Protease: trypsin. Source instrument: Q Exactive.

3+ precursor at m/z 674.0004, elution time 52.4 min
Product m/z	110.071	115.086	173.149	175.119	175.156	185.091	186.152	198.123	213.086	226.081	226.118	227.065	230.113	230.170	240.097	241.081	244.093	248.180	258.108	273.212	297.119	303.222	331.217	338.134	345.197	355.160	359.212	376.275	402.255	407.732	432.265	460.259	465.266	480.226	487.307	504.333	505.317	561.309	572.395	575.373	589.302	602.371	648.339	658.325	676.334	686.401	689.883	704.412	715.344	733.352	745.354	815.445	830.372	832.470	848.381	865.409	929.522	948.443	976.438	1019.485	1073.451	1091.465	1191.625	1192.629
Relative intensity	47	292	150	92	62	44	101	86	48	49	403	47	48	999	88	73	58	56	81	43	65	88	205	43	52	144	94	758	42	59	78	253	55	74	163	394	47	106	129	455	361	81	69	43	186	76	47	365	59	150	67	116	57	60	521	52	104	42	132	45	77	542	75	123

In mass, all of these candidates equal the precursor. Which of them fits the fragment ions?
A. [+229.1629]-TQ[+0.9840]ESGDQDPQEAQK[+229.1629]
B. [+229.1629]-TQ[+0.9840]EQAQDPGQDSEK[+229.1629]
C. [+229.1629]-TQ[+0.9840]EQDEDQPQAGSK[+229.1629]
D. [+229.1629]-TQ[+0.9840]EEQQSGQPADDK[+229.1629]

A

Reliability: high
Identified fragments:
  230.170 cleaved tag
  376.275 y1
  1091.465 b8
  848.381 b6
  575.373 y3
  226.118 internal PQ
  504.333 y2
  704.412 y4
  589.302 b3
  460.259 b2
  331.217 b1
  676.334 b4
  487.307 y2-NH3
  733.352 b5
  355.160 internal PQE
  976.438 b7
  815.445 y5-NH3
  561.309 a3
  929.522 y6
  303.222 a1
  240.097 internal QE-H2O
  198.123 internal PQ-CO
  258.108 internal QE
  432.265 a2
  1073.451 b8-H2O
  686.401 y4-H2O
  648.339 a4
  832.470 y5
  715.344 b5-H2O
  407.732 y5-H2O++
  244.093 internal DQ
  830.372 b6-H2O
  465.266 y6++
  213.086 internal DP
  230.113 internal QE-CO
  185.091 internal DP-CO
  658.325 b4-H2O
  948.443 a7